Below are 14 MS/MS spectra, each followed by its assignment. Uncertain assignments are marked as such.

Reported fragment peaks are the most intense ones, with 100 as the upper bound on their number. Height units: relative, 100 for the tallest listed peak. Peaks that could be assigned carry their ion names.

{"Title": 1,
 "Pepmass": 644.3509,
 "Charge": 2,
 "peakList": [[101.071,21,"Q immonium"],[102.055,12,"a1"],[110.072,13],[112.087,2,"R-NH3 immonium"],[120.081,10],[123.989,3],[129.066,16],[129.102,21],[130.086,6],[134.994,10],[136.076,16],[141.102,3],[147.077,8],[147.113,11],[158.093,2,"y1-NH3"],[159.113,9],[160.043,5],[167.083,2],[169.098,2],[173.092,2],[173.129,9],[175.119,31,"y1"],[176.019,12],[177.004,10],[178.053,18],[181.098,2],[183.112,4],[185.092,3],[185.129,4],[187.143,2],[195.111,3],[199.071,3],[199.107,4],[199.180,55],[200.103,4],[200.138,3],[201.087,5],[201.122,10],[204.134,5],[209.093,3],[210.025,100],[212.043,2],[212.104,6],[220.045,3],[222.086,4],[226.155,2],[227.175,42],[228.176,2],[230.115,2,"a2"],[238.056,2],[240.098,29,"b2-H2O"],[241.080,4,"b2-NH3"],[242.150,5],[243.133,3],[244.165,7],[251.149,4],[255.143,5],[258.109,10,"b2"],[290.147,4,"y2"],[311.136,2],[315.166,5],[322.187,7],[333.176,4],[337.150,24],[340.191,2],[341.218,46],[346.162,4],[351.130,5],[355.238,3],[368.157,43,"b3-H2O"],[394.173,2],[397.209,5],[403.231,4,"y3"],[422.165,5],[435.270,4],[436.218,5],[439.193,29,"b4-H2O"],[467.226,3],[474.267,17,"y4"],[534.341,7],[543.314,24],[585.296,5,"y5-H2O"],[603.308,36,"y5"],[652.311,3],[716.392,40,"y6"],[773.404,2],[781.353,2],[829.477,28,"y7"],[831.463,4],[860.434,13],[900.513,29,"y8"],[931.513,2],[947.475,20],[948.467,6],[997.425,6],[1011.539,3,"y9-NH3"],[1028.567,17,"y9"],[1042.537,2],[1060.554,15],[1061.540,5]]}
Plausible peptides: {"EQQALIEAIDR as its M+2 isotope": "90%"}
Theoretical neutral mass: 1284.6674 Da
Intensity explained: 34%
Backbone bonds with an ion: 9 of 10
Precursor neutral mass: 1286.687 Da (M+2 peak)

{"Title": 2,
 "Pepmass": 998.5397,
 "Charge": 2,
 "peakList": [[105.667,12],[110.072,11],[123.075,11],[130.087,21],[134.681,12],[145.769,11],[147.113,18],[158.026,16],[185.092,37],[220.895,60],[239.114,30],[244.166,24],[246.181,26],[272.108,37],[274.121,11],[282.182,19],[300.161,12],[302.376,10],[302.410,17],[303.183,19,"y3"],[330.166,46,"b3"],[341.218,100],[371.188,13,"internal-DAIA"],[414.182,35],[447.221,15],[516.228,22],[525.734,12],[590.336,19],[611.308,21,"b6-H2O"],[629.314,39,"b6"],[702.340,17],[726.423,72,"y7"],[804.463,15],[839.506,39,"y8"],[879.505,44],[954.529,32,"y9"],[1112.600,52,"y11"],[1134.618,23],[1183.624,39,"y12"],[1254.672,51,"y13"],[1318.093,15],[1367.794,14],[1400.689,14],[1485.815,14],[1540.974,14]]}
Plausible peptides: {"SELIDAIAASADIPK[Formyl]AVAGR": "40%"}
Precursor neutral mass: 1995.065 Da

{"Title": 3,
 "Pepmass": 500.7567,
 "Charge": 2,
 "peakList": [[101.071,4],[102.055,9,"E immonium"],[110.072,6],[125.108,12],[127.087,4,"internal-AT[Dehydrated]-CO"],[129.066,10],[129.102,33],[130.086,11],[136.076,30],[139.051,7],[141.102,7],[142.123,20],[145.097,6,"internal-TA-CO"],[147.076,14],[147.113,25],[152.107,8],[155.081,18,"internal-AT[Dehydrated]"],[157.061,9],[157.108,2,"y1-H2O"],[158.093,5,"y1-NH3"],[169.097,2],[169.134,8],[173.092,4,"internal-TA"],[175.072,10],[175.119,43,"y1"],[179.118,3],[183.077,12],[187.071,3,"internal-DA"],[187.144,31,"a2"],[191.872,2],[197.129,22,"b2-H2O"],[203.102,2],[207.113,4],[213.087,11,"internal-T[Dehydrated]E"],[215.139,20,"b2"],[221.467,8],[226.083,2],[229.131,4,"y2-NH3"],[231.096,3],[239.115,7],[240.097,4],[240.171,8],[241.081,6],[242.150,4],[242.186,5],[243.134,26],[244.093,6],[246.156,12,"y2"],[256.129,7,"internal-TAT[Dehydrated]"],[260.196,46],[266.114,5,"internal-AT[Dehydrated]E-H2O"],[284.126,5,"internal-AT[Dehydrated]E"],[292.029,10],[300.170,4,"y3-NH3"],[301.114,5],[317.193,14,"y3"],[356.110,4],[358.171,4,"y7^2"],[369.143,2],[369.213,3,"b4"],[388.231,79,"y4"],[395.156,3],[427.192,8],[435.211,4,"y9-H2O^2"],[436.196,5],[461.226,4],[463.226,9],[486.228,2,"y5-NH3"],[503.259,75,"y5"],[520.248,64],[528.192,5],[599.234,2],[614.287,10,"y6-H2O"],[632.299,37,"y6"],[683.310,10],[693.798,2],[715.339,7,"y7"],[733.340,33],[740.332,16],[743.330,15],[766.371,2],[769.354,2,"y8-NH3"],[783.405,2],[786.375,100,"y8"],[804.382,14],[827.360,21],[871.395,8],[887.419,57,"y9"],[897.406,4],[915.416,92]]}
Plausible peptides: {"LTAT[Dehydrated]EDAAAR": "60%", "LT[Dehydrated]ATEDAAAR": "25%"}
The fragments leave the site open.
Precursor neutral mass: 999.499 Da

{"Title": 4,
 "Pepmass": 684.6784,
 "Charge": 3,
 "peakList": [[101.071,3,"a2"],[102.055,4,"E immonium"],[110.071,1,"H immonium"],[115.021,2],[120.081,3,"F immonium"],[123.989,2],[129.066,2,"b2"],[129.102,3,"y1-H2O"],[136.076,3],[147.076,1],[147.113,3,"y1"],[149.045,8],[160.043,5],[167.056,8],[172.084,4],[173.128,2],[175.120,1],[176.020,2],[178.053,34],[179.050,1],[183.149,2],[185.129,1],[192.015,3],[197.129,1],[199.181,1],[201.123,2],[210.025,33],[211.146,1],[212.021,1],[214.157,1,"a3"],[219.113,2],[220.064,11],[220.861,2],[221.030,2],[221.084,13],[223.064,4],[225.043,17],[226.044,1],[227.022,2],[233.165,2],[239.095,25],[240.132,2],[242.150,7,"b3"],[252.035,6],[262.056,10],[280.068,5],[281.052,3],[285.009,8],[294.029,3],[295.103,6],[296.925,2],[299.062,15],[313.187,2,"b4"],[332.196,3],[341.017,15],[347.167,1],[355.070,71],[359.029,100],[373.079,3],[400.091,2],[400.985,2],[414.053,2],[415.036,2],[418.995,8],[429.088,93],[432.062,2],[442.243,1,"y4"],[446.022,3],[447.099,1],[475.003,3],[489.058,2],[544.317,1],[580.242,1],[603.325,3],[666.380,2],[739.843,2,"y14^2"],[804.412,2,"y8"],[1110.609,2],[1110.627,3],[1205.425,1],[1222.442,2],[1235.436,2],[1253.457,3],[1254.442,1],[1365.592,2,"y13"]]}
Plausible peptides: {"GAIAFLITSDEEGPAHHGTK as its M+1 isotope": "65%"}
Precursor neutral mass: 2051.013 Da (M+1 peak)

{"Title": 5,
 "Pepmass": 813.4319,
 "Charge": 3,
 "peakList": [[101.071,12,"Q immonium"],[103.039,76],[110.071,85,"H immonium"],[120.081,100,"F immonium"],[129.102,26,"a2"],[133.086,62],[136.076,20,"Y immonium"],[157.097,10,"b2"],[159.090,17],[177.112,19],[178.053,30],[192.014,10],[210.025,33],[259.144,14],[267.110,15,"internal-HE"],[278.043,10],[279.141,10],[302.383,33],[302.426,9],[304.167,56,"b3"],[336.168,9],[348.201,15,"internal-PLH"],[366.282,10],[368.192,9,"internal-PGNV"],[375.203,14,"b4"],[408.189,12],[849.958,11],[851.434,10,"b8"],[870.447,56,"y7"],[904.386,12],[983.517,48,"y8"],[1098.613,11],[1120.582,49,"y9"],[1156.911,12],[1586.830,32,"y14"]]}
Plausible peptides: {"GVFAPLHEPGNVVHLGLQYAYR as its M+1 isotope": "90%"}
Theoretical neutral mass: 2436.2702 Da
Intensity explained: 58%
Backbone bonds with an ion: 7 of 21
Precursor neutral mass: 2437.274 Da (M+1 peak)

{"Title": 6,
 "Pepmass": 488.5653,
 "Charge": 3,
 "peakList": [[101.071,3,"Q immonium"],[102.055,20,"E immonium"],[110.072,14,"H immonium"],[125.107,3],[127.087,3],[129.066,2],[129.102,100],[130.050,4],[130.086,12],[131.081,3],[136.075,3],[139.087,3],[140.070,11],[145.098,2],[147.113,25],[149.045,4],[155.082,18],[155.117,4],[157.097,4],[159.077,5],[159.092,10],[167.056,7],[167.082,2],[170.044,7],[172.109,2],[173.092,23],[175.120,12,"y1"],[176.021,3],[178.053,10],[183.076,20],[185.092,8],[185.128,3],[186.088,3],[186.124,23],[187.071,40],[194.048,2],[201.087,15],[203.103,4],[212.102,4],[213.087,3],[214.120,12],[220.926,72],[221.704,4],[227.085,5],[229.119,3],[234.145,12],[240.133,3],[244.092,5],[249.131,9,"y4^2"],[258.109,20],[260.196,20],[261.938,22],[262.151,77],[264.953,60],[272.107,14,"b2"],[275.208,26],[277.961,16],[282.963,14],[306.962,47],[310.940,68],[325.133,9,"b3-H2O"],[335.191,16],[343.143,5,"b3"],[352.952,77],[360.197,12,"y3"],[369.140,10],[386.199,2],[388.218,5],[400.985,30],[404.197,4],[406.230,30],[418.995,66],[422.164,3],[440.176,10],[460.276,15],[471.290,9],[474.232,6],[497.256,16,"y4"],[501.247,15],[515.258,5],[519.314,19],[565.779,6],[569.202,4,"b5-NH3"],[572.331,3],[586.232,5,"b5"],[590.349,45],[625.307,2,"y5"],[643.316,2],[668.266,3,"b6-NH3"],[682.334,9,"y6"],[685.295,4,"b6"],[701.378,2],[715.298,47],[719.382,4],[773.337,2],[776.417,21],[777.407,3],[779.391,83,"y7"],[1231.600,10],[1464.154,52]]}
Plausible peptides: {"C[Pyro-carbamidomethyl]KAENVPGQHGQR": "40%"}
Precursor neutral mass: 1462.674 Da

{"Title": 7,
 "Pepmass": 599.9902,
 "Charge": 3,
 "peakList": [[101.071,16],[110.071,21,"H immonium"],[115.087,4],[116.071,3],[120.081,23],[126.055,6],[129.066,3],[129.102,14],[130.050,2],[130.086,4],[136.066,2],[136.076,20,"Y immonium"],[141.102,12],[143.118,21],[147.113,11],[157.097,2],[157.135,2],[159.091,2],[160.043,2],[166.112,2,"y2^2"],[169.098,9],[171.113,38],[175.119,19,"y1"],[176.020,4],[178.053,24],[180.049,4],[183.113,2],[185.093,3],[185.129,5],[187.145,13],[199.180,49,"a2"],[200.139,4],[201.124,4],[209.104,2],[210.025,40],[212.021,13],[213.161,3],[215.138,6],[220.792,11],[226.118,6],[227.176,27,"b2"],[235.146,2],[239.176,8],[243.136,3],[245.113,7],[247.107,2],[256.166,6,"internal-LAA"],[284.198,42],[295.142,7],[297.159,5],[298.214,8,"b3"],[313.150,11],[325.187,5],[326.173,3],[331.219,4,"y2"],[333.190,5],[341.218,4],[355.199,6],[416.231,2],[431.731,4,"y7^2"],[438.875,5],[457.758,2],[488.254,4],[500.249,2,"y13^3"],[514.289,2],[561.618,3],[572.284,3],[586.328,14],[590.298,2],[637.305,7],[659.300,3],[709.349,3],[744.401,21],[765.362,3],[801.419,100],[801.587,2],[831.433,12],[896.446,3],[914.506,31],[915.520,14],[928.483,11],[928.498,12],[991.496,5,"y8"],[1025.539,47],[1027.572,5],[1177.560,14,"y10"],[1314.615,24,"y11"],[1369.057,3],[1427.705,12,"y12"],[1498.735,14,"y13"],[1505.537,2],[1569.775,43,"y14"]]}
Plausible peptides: {"LLAALHADEAYPAERR as its M+2 isotope": "99%"}
Theoretical neutral mass: 1794.9377 Da
Intensity explained: 27%
Backbone bonds with an ion: 9 of 15
Precursor neutral mass: 1796.949 Da (M+2 peak)

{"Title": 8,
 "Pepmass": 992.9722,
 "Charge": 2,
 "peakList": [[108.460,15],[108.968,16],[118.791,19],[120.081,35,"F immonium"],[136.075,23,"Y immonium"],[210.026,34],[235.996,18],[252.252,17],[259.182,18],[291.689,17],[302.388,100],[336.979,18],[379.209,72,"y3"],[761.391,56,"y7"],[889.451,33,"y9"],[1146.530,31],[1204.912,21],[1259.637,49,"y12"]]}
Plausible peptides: {"AETGFGYIEQGAPLGN[Deamidated]GFR": "60%"}
Precursor neutral mass: 1983.930 Da

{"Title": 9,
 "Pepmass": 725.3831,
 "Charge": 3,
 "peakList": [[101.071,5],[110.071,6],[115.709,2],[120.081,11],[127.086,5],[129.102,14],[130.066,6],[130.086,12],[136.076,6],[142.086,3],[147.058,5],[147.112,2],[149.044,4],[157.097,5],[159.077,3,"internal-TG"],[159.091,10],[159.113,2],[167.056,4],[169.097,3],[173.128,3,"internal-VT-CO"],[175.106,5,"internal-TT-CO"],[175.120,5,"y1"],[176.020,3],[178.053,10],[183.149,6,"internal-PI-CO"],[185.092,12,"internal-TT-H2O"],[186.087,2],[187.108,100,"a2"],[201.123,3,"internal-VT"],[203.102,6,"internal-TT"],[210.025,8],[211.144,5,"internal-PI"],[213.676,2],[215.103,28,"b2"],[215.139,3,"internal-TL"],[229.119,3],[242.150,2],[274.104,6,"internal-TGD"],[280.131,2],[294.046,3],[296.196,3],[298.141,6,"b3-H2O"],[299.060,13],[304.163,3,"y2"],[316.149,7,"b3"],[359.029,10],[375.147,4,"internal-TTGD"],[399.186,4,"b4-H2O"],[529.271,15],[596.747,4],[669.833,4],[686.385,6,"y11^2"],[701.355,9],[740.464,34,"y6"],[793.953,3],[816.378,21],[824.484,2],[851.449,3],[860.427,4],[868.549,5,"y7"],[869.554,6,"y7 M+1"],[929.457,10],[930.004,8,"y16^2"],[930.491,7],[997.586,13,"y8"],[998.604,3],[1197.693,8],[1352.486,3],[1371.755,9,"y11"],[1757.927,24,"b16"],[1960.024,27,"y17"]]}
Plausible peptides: {"DVTTGDTLC[Propionamide]SIEKPIILER": "70%"}
Precursor neutral mass: 2173.127 Da

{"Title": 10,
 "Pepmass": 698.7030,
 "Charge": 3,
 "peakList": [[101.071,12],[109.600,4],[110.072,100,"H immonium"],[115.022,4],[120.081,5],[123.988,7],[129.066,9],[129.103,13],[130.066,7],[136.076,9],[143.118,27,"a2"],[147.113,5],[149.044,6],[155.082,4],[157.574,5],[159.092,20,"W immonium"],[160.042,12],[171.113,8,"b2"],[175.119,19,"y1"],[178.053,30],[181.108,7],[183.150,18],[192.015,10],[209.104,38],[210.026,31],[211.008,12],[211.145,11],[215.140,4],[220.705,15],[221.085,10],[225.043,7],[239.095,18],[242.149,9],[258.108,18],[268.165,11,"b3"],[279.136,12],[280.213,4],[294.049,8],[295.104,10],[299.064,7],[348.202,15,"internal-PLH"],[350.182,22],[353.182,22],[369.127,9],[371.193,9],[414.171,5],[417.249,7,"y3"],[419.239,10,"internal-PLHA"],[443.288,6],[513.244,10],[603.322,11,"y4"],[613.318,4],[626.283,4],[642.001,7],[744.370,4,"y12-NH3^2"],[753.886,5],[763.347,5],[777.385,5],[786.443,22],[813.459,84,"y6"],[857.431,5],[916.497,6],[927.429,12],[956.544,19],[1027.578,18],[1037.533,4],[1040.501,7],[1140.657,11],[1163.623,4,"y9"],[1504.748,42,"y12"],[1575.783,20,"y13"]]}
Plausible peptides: {"GIPLHAPEDVNHPLWLER as its M+1 isotope": "99%"}
Theoretical neutral mass: 2092.0854 Da
Intensity explained: 39%
Backbone bonds with an ion: 9 of 17
Precursor neutral mass: 2093.087 Da (M+1 peak)

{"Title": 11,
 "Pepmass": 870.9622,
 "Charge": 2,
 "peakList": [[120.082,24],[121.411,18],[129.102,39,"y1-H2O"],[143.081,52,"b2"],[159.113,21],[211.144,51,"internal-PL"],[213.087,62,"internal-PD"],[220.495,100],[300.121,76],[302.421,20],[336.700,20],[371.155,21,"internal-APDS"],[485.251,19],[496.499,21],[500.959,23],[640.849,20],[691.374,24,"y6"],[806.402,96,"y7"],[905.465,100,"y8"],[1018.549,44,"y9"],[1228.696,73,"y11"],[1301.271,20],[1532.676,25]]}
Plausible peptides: {"AAAPDSPLIVN[Deamidated]GLSTWK": "90%"}
Theoretical neutral mass: 1739.9094 Da
Intensity explained: 58%
Backbone bonds with an ion: 6 of 16
Precursor neutral mass: 1739.910 Da

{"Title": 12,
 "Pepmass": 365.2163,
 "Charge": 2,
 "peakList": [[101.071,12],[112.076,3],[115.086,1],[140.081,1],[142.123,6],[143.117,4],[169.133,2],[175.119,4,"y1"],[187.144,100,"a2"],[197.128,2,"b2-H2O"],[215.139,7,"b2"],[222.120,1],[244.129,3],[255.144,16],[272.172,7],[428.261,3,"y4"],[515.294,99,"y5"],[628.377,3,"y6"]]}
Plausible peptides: {"TISPGVR": "95%"}
Theoretical neutral mass: 728.4181 Da
Intensity explained: 80%
Backbone bonds with an ion: 4 of 6
Precursor neutral mass: 728.418 Da

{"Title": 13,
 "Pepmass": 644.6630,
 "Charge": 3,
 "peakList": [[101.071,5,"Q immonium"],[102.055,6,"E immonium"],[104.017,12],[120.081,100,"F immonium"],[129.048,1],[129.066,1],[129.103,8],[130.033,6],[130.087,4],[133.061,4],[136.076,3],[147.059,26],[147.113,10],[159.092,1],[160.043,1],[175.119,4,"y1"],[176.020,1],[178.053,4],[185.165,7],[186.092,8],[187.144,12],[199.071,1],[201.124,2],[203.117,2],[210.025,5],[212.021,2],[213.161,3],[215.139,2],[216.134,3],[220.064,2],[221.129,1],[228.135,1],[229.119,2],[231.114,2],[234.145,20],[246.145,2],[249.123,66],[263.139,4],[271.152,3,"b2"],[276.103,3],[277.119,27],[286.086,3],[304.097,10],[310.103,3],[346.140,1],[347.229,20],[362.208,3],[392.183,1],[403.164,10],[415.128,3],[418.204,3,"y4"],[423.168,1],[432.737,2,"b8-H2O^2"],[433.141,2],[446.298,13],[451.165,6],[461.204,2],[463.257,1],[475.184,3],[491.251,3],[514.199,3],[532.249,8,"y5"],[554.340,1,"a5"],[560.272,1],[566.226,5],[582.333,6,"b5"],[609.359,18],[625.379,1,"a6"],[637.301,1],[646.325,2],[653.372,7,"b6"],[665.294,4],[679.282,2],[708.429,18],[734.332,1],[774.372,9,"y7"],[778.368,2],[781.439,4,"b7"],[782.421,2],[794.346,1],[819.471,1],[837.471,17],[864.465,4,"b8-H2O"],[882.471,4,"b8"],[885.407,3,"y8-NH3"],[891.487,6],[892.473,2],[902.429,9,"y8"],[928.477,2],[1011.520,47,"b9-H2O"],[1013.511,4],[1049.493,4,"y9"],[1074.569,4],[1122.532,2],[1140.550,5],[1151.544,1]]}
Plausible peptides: {"NRPTLAQTFQEINGGER as its M+1 isotope": "99%"}
Theoretical neutral mass: 1929.9657 Da
Intensity explained: 34%
Backbone bonds with an ion: 10 of 16
Precursor neutral mass: 1930.967 Da (M+1 peak)

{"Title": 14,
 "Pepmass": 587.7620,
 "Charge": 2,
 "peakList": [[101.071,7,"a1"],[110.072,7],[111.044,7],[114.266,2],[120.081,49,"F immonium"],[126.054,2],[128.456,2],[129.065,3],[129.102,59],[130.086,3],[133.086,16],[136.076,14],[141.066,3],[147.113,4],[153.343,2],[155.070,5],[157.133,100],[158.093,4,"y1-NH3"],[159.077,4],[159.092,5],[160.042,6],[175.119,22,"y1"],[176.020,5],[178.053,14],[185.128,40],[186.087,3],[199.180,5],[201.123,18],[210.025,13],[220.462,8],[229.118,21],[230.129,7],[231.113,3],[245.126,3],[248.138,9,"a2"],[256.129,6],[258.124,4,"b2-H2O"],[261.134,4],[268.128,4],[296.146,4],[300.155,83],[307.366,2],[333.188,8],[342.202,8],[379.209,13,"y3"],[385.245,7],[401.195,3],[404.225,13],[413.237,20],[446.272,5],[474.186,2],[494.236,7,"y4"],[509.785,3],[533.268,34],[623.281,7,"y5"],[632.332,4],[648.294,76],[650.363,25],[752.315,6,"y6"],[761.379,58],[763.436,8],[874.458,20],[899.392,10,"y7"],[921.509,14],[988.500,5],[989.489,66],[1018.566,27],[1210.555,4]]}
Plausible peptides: {"QFFEEN[Deamidated]GFR": "90%"}
Theoretical neutral mass: 1173.5091 Da
Intensity explained: 13%
Backbone bonds with an ion: 6 of 8
Precursor neutral mass: 1173.509 Da

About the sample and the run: Peptides were produced with trypsin as the protease. Which instrument? Orbitrap Fusion. Peaks come from MaxQuant's processed lists, in which most multiply charged fragments are given as 1+.